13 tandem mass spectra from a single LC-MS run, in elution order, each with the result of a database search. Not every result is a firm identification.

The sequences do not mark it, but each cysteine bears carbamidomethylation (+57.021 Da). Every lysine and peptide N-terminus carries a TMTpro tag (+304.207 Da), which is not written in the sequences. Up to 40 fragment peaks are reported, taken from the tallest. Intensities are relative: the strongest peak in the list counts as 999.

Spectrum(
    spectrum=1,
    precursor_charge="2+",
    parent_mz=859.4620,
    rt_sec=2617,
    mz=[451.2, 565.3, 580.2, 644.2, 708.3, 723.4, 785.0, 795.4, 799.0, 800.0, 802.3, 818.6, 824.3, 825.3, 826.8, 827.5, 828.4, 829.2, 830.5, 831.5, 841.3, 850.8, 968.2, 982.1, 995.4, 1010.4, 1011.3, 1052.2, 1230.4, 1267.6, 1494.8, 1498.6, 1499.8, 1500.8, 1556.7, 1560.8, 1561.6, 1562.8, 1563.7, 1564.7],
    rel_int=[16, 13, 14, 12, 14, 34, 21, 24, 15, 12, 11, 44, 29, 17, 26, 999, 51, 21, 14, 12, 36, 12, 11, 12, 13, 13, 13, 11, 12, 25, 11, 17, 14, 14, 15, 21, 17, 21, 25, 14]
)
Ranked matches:
1. M(ox)QQWTGTNK (0.90)
PTMs: oxidation on M1
Theoretical neutral mass: 1716.9114 Da
Species: Homo sapiens
Order not shown by the fragments: M1-W4, G6-N8
Peaks accounted for: y4 723.4; y5 824.3; b8 1267.6; y5 iso1 825.3

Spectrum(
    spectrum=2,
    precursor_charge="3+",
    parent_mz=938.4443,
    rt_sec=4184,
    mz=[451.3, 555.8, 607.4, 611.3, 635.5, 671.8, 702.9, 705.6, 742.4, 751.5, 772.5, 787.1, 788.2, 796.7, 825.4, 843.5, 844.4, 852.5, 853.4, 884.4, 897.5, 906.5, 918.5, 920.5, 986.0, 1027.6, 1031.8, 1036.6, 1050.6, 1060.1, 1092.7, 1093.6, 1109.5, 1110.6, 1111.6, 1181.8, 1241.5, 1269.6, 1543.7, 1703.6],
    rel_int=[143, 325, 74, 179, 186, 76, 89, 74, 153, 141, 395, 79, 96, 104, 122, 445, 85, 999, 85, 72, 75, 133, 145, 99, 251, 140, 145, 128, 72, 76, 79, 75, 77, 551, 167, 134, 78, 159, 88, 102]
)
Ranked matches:
1. MHSMN(deam)GFMYGNQPGLTMCK (0.90)
PTMs: deamidation on N5
Theoretical neutral mass: 2812.3124 Da
Species: Homo sapiens
Order not shown by the fragments: M1-N5, G6-M8, G10-N11, Q12-L15
Peaks accounted for: y1 451.3; y2 611.3; y3 742.4; y4 843.5; y10²⁺ 705.6; y11²⁺ 787.1; b5 906.5; b8 1241.5; b9²⁺ 702.9; b11²⁺ 788.2; b15²⁺ 986.0; b16²⁺ 1036.6; b18²⁺ 1181.8; y4-H2O 825.4; b14-H2O²⁺ 920.5; b16-H2O²⁺ 1027.6; b7²⁺ or y7²⁺ 555.8; y12²⁺ or b12²⁺ 852.5; y7 or b7 1110.6; b12 or y12 1703.6; y4 iso1 844.4

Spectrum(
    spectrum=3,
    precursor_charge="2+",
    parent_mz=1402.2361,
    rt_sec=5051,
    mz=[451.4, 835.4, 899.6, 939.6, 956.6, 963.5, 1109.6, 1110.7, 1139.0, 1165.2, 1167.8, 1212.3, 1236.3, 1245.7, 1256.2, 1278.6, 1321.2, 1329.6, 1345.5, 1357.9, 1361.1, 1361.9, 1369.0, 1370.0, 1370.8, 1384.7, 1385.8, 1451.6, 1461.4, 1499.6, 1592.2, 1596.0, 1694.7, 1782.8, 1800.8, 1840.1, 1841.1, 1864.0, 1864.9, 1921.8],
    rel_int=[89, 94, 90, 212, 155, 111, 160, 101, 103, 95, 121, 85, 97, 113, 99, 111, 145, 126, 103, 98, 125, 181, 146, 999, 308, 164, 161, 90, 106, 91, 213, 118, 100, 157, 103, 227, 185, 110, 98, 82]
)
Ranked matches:
1. GIGM(ox)GNIGPAGMGMEGIGFGINK as its M+1 isotope (0.85)
2. another sequence or form (0.15)
PTMs: oxidation on M4
Theoretical neutral mass: 2801.4524 Da
Species: Homo sapiens
Order not shown by the fragments: G1-I7, P9-G11, M12-G13, M14-E15, G16-I17, G18-N22
Peaks accounted for: y1 451.4; y6 939.6; y8 1109.6; y10 1370.0; y15 1782.8; y16 1840.1; b7 963.5; b11 1245.7; b17 1864.0; y22-H2O²⁺ 1212.3; y8 iso1 1110.7; y16 iso1 1841.1; b17 iso1 1864.9

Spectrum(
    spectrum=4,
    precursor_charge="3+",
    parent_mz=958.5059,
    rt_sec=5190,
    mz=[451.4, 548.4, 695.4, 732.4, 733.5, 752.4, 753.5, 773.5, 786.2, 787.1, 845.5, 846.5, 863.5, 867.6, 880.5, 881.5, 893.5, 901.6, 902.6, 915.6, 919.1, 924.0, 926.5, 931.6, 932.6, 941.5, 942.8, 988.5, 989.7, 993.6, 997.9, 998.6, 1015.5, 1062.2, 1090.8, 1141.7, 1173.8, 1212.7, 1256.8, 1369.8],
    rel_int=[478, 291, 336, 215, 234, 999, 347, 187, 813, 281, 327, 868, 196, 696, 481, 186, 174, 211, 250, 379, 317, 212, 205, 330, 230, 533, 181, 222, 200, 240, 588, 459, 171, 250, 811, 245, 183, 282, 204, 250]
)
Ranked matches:
1. LNLQQSGSFQYYFLQGN(deam)EK (0.90)
PTMs: deamidation on N17
Theoretical neutral mass: 2872.4893 Da
Species: Homo sapiens
Order not shown by the fragments: L1-Q4, S6-Y11, N17-E18
Peaks accounted for: y1 451.4; y3 695.4; y4 752.4; y5 880.5; y6 993.6; b4 773.5; b5 901.6; b11²⁺ 786.2; b12²⁺ 867.6; b14²⁺ 997.9; y5-NH3 863.5; b6 or b14-H2O²⁺ 988.5; y4 iso1 753.5; y5 iso1 881.5

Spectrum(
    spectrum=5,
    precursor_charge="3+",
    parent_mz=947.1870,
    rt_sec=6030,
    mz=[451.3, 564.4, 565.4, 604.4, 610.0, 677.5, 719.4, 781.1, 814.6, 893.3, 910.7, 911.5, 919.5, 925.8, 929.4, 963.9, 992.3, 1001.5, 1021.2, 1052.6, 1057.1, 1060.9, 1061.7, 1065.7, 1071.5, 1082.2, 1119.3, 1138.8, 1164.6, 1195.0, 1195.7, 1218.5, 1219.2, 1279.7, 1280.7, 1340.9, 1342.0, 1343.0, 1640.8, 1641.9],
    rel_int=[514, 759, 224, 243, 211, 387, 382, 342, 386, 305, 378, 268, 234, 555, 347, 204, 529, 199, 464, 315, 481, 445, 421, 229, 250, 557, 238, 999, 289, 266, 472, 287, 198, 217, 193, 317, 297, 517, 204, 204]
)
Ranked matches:
1. VTVN(deam)TNMVDLNDYLQHILK (0.90)
2. VTVNTN(deam)MVDLNDYLQHILK (0.05)
Localization is not certain.
PTMs: deamidation on N4
Theoretical neutral mass: 2838.5447 Da
Species: Homo sapiens
Order not shown by the fragments: T2-V3, T5-M7, L10-D12, L14-Q15
Peaks accounted for (top candidate): y1 451.3; y2 564.4; y3 677.5; y4 814.6; y7²⁺ 610.0; y10²⁺ 781.1; y15²⁺ 1060.9; y18²⁺ 1218.5; b3 604.4; b4 719.4; b7 1065.7; b8 1164.6; b9 1279.7; b13²⁺ 893.3; b16²⁺ 1082.2; b17²⁺ 1138.8; b18²⁺ 1195.0; y14-H2O²⁺ 1001.5; y2 iso1 565.4; b9 iso1 1280.7

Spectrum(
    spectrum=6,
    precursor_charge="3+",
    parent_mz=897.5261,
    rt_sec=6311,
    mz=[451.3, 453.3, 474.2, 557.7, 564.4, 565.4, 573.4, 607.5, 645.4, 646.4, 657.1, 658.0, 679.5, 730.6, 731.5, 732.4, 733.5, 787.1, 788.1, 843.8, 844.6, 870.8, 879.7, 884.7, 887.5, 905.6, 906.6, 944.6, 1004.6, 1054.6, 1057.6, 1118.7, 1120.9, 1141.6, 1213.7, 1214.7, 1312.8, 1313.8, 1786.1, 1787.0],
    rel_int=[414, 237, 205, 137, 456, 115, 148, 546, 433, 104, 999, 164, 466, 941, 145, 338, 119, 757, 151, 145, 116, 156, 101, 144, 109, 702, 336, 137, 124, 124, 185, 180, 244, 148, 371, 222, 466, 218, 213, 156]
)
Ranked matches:
1. NLISPDLGVVFLNVPEN(deam)LK (0.98)
PTMs: deamidation on N17
Theoretical neutral mass: 2689.5551 Da
Species: Homo sapiens
Order not shown by the fragments: N1-I3, P5-D6, G8-V9, P15-E16
Peaks accounted for: y1 451.3; y2 564.4; y3 679.5; y5 905.6; y5²⁺ 453.3; y6 1004.6; y7 1118.7; b3 645.4; b4 732.4; b6 944.6; b7 1057.6; b9 1213.7; b9²⁺ 607.5; b10 1312.8; b10²⁺ 657.1; b11²⁺ 730.6; b12²⁺ 787.1; b13²⁺ 843.8; b14 1786.1; b18²⁺ 1120.9; y5-H2O 887.5; b14-H2O²⁺ 884.7; y2 iso1 565.4; b3 iso1 646.4; b4 iso1 733.5; y5 iso1 906.6; b10 iso1 1313.8; b14 iso1 1787.0

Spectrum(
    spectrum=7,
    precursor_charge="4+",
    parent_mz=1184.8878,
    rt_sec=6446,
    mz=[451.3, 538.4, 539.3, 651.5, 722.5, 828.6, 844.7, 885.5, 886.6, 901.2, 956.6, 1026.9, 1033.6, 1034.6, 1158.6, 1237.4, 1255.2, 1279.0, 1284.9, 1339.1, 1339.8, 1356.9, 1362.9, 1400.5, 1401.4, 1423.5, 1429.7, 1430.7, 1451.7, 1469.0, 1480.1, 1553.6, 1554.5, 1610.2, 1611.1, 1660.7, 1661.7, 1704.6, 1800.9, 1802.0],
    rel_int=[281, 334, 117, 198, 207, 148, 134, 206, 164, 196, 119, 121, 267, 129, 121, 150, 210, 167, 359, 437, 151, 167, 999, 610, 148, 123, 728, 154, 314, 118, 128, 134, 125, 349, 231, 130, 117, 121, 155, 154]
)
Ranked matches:
1. TFSFVM(ox)PSLVEEIPLDKDDLGFITSSQSAAYAISK as its M+1 isotope (0.85)
2. another sequence or form (0.15)
PTMs: oxidation on M6
Theoretical neutral mass: 4734.5176 Da
Species: Homo sapiens
Order not shown by the fragments: T1-M6, P7-V10, P14-L15, D16-L20, S25-A29
Peaks accounted for: y1 451.3; y2 538.4; y3 651.5; y4 722.5; y5 885.5; y6 956.6; y20²⁺ 1362.9; b6 1033.6; b10 1429.7; b12²⁺ 844.7; b13 1800.9; b13²⁺ 901.2; b20²⁺ 1451.7; b21²⁺ 1480.1; b22²⁺ 1553.6; b23²⁺ 1610.2; b24²⁺ 1660.7; y2 iso1 539.3; b6 iso1 1034.6; b10 iso1 1430.7; b13 iso1 1802.0

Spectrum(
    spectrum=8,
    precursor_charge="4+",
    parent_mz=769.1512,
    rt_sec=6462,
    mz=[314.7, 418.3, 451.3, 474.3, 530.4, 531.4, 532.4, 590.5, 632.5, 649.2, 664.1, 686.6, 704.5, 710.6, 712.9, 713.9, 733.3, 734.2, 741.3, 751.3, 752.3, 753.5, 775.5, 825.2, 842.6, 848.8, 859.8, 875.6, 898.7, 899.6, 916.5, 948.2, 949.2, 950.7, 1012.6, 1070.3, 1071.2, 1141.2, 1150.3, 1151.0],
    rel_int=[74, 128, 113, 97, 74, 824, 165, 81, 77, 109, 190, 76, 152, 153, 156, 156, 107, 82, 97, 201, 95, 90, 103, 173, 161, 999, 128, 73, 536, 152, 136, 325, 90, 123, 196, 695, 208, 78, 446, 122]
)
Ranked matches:
1. IIPFCDEVM(ox)QLLLENLGNENVHR (0.90)
PTMs: oxidation on M9
Theoretical neutral mass: 3072.5697 Da
Species: Homo sapiens
Order not shown by the fragments: M9-L11, L12-R23
Peaks accounted for: y12²⁺ 704.5; y15²⁺ 898.7; y16²⁺ 948.2; y16³⁺ 632.5; y17²⁺ 1012.6; y18²⁺ 1070.3; y19²⁺ 1150.3; y21³⁺ 848.8; b1 418.3; b2 531.4; b3²⁺ 314.7; b4 775.5; b7²⁺ 590.5; y19-H2O²⁺ 1141.2; b2 iso1 532.4

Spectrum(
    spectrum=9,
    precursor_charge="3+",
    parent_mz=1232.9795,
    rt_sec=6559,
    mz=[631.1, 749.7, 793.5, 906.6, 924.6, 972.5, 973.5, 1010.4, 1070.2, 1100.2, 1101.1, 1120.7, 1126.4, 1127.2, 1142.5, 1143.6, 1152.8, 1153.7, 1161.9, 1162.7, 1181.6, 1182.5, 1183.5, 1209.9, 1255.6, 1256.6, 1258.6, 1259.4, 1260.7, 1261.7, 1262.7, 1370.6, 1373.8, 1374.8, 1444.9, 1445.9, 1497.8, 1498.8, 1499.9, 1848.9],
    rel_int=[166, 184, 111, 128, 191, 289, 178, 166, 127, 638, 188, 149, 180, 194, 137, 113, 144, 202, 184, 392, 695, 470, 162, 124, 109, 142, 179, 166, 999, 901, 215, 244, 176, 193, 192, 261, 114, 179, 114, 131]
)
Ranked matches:
1. NWEEFGNPDGPQATSFGIALPAWIVDQK as its M+1 isotope (0.80)
2. another sequence or form (0.20)
Peaks accounted for: y4 793.5; y5 906.6; y8 1260.7; y8²⁺ 631.1; y9 1373.8; y10 1444.9; b5 1010.4; b7 1181.6; b14²⁺ 924.6; b17²⁺ 1070.2; b18²⁺ 1126.4; b19²⁺ 1161.9; y20²⁺ or b20-H2O²⁺ 1209.9; b7 iso1 1182.5; y8 iso1 1261.7

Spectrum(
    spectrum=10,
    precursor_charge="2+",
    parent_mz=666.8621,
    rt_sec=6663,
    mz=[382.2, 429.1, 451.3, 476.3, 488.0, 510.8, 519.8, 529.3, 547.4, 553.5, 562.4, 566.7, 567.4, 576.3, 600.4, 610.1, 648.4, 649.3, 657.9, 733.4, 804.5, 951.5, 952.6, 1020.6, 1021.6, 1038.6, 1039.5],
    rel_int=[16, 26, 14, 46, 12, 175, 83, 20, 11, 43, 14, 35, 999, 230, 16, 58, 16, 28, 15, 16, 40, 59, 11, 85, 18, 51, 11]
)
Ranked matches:
1. LEWAFSLY (0.99)
PTMs: only the fixed ones
Theoretical neutral mass: 1331.7086 Da
Species: Homo sapiens
Order not shown by the fragments: L1-E2, L7-Y8
Peaks accounted for: y3 382.2; b2 547.4; b3 733.4; b4 804.5; b5 951.5; b6 1038.6; b6-H2O 1020.6; b5 iso1 952.6; b6 iso1 1039.5

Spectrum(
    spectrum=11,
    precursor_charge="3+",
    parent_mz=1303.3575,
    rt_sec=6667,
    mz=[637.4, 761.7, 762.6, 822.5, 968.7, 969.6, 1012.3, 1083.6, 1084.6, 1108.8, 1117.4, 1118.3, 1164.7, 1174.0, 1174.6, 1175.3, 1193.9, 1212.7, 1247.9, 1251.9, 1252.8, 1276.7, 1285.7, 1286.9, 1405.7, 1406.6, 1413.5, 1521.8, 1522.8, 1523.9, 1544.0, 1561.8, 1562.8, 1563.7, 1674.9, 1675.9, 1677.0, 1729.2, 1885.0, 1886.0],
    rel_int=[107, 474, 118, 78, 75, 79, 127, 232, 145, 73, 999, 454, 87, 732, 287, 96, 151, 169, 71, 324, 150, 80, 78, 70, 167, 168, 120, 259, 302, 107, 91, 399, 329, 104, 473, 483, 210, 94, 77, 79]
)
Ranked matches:
1. QDSLSSQNQLGVLPLSWDIPELVNM(ox)GQWK as its M+1 isotope (0.80)
2. another sequence or form (0.20)
Peaks accounted for: y2 637.4; y4 822.5; y5 969.6; y6 1083.6; y10 1521.8; y10²⁺ 761.7; y13²⁺ 968.7; y14²⁺ 1012.3; y16²⁺ 1117.4; y17²⁺ 1174.0; y19²⁺ 1251.9; b10 1405.7; b12 1561.8; b13 1674.9; b15 1885.0; b19²⁺ 1193.9; y16-NH3²⁺ 1108.8; b8 or y17-H2O²⁺ 1164.7; y6 iso1 1084.6; y10 iso1 1522.8; b12 iso1 1562.8; b13 iso1 1675.9; b15 iso1 1886.0

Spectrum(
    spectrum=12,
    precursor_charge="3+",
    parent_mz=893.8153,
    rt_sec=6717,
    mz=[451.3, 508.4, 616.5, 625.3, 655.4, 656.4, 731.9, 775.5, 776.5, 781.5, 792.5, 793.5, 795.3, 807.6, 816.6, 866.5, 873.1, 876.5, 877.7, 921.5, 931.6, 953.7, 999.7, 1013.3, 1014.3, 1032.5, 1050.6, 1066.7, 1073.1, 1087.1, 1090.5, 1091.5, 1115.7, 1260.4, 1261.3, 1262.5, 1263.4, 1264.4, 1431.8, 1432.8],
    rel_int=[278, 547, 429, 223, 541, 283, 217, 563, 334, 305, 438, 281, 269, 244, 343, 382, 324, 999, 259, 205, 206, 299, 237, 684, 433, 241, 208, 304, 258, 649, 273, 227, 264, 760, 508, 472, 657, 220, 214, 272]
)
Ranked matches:
1. EDLIWELLN(deam)QAQEHFGK (0.65)
2. EDLIWELLNQAQ(deam)EHFGK (0.20)
3. EDLIWELLNQ(deam)AQEHFGK (0.05)
Localization is not certain.
Species: Homo sapiens
Peaks accounted for (top candidate): y1 451.3; y2 508.4; y3 655.4; y4 792.5; y5 921.5; y8²⁺ 625.3; y11²⁺ 795.3; b4 775.5; b6 1090.5; b9 1431.8; b14²⁺ 1013.3; y6-NH3 1032.5; y3 iso1 656.4; b4 iso1 776.5; y4 iso1 793.5; b6 iso1 1091.5

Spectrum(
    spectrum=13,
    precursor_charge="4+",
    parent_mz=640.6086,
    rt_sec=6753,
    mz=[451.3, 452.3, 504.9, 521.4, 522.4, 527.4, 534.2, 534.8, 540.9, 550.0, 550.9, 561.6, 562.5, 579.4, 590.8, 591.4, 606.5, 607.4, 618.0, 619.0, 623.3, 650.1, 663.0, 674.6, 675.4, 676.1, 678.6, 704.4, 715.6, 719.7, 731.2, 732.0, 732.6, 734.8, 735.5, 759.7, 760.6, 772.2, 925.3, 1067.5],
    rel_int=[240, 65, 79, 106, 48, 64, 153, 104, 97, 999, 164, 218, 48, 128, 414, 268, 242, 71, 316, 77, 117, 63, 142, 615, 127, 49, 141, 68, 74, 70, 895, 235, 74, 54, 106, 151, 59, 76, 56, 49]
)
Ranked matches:
1. TGSDLMVLLLLGDESMQK as its M+1 isotope (0.90)
PTMs: only the fixed ones
Theoretical neutral mass: 2557.3992 Da
Species: Homo sapiens
Order not shown by the fragments: T1-L8, D13-S15
Peaks accounted for: y1 451.3; y2 579.4; y6²⁺ 521.4; y7²⁺ 550.0; y8²⁺ 606.5; y9²⁺ 663.0; y10²⁺ 719.7; b9²⁺ 618.0; b10²⁺ 674.6; b11²⁺ 731.2; b12²⁺ 759.7; b15²⁺ 925.3; b8²⁺ or y2-H2O 561.6; y1 iso1 452.3

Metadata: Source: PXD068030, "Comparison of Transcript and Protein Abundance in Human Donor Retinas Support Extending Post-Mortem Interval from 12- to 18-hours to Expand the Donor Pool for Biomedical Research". Sample: Homo sapiens. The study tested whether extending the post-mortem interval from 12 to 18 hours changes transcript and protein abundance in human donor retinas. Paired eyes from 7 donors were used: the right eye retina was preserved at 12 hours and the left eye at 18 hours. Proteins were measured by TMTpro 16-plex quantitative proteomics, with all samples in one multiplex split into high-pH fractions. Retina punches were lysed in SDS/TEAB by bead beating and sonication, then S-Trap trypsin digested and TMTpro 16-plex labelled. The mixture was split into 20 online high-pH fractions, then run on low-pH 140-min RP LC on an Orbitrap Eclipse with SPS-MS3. The sample: material: retina (macular punch inferior to fovea); mixed in multiplex: post-mortem interval 12 h and 18 h, 7 donors; fraction: high pH fraction 32% acetonitrile. The peptides result from digestion with trypsin. Data were collected with CID fragmentation on Orbitrap Eclipse. Fragment masses are of low resolution, good to about 0.5 m/z.